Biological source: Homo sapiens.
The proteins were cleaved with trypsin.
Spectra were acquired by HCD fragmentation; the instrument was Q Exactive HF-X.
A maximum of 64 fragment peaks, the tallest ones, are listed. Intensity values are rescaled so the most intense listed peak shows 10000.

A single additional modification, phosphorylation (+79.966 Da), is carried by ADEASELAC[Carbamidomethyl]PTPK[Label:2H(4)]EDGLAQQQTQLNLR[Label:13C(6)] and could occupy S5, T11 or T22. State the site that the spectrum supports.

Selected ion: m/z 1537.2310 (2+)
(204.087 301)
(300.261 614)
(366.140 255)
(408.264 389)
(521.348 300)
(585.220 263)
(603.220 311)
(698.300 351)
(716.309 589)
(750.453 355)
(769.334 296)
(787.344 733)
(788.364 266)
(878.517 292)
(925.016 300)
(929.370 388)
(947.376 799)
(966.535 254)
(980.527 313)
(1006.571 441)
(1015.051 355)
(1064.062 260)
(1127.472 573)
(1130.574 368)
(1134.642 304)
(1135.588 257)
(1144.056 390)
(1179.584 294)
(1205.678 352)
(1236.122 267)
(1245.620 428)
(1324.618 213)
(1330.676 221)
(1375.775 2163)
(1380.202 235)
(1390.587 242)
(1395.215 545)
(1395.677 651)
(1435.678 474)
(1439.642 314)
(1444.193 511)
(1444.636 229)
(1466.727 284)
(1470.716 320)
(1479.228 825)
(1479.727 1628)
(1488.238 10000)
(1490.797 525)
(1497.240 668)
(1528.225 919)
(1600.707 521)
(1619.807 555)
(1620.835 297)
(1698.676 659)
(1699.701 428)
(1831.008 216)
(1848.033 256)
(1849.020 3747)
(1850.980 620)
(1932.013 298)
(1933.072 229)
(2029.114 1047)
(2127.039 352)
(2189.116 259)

The location is T11: ADEASELAC[Carbamidomethyl]PT[Phospho]PK[Label:2H(4)]EDGLAQQQTQLNLR[Label:13C(6)]. With the modification on T11 there is a fit to b7 at 716.309, b8 at 787.344 and b9 at 947.376; with it on S5 there is not. Modification at T11 explains y12 at 1375.775, b15 at 1698.676 and y16 at 1849.020; modification at T22 does not.

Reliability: 0.99
Ions assigned:
- y3, 408.264
- y4, 521.348
- b6-18, 585.220
- b6, 603.220
- b7-18, 698.300
- b7, 716.309
- y6, 750.453
- b8-18, 769.334
- b8, 787.344
- y7, 878.517
- y16(2+), 925.016
- b9-18, 929.370
- b9, 947.376
- y17-98(2+), 966.535
- y8, 1006.571
- y18-98(2+), 1015.051
- y18(2+), 1064.062
- b11-98, 1127.472
- y20-98(2+), 1130.574
- y9, 1134.642
- y19(2+), 1144.056
- y20(2+), 1179.584
- y10, 1205.678
- y21(2+), 1236.122
- y24-98(2+), 1330.676
- y12, 1375.775
- y25-98(2+), 1395.215
- y25-17(2+), 1435.678
- y25(2+), 1444.193
- p-98(2+), 1488.238
- y13, 1490.797
- p-18(2+), 1528.225
- b15-98, 1600.707
- b15, 1698.676
- y16-18, 1831.008
- y16, 1849.020
- y18-98, 2029.114
- y19-98, 2189.116